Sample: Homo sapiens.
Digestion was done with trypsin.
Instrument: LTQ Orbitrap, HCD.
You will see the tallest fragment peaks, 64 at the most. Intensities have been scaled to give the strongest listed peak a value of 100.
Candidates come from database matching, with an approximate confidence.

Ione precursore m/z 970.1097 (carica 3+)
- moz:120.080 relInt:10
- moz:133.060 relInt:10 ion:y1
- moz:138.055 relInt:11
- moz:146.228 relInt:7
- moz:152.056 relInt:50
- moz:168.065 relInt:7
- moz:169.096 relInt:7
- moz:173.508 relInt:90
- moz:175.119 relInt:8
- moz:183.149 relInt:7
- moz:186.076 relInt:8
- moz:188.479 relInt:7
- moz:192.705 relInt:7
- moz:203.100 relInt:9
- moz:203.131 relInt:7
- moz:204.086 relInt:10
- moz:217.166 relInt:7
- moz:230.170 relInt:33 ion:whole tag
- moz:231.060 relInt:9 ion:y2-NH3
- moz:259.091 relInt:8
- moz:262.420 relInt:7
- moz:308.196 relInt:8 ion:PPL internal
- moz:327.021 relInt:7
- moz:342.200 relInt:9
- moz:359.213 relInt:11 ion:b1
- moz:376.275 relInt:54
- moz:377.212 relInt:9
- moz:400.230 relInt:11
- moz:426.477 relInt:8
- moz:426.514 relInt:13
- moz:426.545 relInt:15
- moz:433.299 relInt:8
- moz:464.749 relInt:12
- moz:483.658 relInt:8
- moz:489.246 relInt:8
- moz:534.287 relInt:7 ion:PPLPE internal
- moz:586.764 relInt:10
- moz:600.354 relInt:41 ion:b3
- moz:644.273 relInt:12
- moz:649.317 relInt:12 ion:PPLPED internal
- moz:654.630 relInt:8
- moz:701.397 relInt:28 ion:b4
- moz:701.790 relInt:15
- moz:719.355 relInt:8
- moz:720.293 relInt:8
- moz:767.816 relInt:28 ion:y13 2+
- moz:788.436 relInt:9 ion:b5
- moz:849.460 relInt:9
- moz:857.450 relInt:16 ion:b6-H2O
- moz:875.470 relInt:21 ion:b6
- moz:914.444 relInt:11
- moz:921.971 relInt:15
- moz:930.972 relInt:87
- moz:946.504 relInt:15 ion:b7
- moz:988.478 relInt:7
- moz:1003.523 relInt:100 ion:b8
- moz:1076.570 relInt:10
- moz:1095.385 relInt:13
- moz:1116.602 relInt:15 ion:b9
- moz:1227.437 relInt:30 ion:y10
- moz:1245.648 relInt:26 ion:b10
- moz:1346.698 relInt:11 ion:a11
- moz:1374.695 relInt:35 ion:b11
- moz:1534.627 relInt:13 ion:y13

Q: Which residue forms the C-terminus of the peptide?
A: N, asparagine.

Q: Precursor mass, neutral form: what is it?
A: 2907.307 Da; that is (m/z − 1.00728) times 3.

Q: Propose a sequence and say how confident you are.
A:
#1 [TMT6plex]-ELQTSSAGLEEPPLPEDHQEEDDN: firm, 99%